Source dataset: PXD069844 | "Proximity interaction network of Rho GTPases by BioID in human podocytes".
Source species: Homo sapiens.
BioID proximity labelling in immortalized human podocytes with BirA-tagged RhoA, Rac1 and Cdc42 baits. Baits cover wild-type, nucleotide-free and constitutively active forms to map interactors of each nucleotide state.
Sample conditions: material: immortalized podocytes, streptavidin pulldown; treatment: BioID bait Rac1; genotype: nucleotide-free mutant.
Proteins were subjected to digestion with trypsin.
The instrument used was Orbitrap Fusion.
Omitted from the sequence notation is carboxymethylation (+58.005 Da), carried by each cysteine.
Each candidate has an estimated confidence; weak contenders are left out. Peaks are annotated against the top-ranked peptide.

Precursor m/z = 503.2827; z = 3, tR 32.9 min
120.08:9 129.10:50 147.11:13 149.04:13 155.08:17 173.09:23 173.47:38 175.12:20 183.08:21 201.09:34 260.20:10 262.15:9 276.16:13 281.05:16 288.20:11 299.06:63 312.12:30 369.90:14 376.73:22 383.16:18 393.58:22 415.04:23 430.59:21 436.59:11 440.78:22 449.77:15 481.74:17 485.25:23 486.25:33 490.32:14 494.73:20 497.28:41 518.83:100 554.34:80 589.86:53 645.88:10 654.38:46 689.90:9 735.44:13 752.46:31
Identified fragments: y1+ at 175.12 | y7+ at 752.46 | y7++ at 376.73 | y8++ at 440.78 | y9++ at 490.32 | y10++ at 518.83 | y11++ at 554.34 | y12++ at 589.86 | y12+++ at 393.58 | y13++ at 654.38 | y13+++ at 436.59 | y14++ at 689.90 | b2+ at 201.09 | y7-NH3+ at 735.44 | b2-H2O+ at 183.08 | b3-H2O+ at 312.12 | b4-H2O+ at 383.16 | a2+ at 173.09 | precursor-H2O+++ at 497.28
Call: EAEAAGVKPAGVRPR, 99%
Chemical formula: C64H110N22O20
Precursor mass error: -0.3 ppm
Intensity explained: 58%
Bond coverage: 9 of 14
Observed mass: 1506.826 Da
Order not shown by the fragments: P9-P14